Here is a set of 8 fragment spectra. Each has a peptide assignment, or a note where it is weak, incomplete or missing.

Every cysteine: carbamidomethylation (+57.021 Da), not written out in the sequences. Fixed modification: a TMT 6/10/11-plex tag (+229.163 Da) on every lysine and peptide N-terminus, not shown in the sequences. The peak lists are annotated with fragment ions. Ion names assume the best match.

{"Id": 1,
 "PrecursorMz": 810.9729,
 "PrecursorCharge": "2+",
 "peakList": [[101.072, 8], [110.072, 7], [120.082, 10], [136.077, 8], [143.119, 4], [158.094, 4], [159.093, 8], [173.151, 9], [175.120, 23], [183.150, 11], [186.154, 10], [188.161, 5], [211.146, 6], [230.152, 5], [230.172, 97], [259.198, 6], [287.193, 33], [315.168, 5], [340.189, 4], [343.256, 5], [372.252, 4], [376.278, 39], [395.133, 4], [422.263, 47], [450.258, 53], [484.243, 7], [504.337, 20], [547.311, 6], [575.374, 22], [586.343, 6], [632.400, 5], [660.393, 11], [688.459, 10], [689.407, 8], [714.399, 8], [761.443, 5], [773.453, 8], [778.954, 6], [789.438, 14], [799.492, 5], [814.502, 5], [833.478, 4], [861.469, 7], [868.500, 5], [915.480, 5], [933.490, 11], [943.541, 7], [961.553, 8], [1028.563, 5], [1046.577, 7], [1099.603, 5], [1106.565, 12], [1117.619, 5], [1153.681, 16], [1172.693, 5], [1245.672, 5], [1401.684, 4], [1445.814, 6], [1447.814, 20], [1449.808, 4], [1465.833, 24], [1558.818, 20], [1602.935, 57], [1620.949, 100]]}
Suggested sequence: no peptide assigned

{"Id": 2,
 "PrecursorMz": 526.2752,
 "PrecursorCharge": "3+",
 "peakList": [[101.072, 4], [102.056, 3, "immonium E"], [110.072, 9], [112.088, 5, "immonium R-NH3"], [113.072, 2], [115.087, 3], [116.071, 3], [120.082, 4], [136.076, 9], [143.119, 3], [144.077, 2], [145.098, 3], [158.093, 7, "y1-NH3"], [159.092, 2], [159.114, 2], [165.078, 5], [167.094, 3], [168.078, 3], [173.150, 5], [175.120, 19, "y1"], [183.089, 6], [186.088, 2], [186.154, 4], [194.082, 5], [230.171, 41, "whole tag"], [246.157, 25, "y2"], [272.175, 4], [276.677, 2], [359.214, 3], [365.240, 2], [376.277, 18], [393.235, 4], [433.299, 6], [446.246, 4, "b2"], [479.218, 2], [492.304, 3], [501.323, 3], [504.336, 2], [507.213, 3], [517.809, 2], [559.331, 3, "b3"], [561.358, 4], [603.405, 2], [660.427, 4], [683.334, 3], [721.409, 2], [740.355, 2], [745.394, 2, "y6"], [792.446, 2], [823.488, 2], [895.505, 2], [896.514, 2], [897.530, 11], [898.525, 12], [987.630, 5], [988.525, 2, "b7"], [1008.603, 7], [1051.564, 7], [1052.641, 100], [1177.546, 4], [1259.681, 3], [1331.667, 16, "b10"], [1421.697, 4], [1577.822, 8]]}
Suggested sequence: SEISADRVEDAR, confident, 99%
Modified residues: only the fixed ones
Share of listed intensity explained: 28%
Bonds covered: 6 of 11
Organism: Cupriavidus necator

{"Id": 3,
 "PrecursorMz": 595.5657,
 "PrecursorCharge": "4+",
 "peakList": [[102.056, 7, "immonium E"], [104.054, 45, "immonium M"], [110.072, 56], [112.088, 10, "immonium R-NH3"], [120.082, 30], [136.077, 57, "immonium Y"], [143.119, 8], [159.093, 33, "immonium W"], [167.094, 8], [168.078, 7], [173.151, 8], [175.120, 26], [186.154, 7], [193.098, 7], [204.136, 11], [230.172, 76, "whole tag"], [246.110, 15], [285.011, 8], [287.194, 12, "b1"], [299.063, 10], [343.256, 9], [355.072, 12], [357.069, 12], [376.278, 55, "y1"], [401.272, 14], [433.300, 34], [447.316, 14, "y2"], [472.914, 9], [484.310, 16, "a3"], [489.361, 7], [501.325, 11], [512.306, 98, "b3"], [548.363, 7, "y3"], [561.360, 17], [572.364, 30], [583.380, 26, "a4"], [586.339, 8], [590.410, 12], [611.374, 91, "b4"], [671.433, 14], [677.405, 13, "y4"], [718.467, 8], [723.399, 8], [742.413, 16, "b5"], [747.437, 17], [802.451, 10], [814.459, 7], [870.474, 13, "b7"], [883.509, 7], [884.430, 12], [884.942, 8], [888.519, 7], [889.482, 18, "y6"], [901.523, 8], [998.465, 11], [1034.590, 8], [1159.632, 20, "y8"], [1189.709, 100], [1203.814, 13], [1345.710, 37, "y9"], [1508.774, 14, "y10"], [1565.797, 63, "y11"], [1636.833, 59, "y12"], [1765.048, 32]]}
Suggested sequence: GPQVMAGYWNRPDETAK via the M+1 peak, confident, 99%
Modified residues: only the fixed ones
Share of listed intensity explained: 55%
Bonds covered: 13 of 16
Organism: Cupriavidus necator

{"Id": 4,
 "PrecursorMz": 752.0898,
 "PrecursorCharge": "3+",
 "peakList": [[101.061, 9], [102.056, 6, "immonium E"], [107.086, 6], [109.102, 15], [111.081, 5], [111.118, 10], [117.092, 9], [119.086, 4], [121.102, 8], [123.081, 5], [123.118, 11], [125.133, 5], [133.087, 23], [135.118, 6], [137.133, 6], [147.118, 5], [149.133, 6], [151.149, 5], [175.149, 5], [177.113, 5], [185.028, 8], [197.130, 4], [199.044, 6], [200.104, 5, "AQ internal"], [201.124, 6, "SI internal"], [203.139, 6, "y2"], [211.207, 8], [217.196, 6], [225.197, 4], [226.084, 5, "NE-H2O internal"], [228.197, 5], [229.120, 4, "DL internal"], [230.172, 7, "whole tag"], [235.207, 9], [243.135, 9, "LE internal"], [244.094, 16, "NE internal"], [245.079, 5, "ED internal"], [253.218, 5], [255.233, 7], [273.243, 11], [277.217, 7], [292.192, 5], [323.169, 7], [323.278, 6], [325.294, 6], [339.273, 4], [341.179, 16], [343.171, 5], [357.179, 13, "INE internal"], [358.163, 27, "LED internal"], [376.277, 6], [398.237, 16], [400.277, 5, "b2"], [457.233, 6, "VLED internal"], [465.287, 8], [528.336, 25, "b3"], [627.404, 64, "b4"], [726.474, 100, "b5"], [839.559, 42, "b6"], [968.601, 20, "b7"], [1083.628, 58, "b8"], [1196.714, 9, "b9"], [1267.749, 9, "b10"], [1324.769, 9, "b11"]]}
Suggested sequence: VAQVVLEDLAGAAAASINELA, confident, 99%
Modified residues: only the fixed ones
Share of listed intensity explained: 60%
Bonds covered: 11 of 20
Organism: Cupriavidus necator

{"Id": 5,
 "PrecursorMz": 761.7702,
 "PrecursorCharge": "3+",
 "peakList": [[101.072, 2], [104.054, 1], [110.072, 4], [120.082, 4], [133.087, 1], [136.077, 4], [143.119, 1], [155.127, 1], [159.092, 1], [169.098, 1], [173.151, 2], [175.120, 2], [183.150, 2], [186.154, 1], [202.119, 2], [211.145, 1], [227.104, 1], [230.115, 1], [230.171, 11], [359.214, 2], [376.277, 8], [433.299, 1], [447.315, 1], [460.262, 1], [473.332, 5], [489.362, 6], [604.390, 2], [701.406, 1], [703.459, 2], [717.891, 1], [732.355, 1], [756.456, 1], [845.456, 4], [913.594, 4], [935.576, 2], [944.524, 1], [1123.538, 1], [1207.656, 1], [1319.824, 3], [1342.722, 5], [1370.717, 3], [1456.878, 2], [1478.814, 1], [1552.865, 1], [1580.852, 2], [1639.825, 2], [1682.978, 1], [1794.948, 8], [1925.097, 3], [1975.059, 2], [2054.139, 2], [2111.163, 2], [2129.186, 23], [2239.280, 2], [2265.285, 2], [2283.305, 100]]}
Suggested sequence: no reliable match

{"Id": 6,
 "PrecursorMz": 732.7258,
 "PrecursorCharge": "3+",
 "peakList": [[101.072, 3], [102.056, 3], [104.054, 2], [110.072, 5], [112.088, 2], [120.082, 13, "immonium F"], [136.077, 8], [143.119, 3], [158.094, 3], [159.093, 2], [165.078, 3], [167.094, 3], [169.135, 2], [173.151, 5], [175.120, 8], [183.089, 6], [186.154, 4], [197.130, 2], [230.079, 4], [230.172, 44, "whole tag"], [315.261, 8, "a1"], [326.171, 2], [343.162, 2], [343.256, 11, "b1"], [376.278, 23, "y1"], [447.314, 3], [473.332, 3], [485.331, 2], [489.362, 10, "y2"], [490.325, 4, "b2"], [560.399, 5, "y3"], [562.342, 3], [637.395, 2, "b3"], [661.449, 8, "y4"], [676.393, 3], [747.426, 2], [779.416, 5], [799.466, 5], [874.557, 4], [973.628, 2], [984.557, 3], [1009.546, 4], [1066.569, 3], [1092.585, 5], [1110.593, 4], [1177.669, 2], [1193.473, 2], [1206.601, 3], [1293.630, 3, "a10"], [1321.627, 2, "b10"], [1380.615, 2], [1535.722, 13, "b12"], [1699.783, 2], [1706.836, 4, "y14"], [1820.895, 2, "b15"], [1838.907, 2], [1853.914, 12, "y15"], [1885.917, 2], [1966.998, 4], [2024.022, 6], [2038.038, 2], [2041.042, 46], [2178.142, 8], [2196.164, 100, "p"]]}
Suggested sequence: IFFTNSGSESVDTALK plus a sodium ion in place of a proton (+21.982 Da), site not determined, fairly confident, 90%
Organism: Cupriavidus necator

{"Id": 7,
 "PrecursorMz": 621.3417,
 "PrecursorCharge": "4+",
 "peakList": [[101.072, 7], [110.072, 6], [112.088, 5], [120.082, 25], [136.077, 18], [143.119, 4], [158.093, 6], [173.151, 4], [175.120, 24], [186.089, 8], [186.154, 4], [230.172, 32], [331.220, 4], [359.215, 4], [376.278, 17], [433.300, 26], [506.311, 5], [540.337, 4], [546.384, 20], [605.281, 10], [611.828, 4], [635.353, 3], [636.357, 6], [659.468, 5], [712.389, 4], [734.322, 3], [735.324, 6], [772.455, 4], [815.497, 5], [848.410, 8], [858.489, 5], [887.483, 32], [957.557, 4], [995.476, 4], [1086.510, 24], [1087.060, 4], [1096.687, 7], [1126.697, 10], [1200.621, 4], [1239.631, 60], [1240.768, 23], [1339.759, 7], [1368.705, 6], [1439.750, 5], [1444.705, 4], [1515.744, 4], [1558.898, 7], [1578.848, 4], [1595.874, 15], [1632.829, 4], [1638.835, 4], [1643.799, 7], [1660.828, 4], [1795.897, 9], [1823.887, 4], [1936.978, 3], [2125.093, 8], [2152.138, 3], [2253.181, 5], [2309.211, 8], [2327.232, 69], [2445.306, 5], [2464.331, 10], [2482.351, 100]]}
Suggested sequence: no peptide assigned

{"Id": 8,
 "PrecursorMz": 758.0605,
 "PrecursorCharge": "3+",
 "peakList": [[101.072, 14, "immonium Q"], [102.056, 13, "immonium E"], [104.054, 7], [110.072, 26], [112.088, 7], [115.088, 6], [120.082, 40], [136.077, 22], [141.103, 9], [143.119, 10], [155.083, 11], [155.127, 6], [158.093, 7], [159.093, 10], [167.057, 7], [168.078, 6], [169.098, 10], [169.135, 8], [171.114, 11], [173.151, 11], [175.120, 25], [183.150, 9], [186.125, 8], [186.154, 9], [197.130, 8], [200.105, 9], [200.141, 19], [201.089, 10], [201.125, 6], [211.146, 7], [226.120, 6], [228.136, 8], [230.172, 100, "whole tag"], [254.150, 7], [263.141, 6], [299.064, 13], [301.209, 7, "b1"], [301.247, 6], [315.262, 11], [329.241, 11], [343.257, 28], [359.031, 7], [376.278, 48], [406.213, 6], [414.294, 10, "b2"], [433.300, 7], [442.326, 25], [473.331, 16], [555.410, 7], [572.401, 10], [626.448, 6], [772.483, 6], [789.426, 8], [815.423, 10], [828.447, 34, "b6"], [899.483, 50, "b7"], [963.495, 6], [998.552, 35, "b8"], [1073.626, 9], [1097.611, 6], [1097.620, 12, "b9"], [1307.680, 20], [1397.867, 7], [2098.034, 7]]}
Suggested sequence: ALNQGDAVVAEALAASDAAQAS, fairly confident, 85%
Modified residues: only the fixed ones
Share of listed intensity explained: 30%
Bonds covered: 6 of 21
Organism: Cupriavidus necator

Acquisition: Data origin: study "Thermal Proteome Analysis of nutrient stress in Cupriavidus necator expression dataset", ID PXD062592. The material is from Cupriavidus necator H16. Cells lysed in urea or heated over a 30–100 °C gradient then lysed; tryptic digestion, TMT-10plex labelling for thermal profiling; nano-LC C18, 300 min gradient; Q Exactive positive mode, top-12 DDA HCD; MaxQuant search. Enzyme used for proteolysis: trypsin. What were the spectra measured on? Q Exactive. Charge deconvolution was applied to those fragments whose charge was readable.